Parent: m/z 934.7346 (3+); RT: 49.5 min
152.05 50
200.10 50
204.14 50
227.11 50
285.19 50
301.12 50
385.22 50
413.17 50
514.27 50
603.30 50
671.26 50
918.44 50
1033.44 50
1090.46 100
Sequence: AAGLPEGEEEADDGAGGADGDGEEAEQAGK (prob. 0.60); alternatively other (prob. 0.40)
Precursor neutral mass: 2801.182 Da
Fragment assignments: 1090.46 = y11; 204.14 = y2; 413.17 = int. PEGE; 603.30 = y6; 1033.44 = y10

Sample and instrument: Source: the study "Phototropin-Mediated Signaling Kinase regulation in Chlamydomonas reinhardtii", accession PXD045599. The sample material stems from Chlamydomonas reinhardtii. The peptides result from digestion with trypsin. Analysis was carried out on TripleTOF 5600.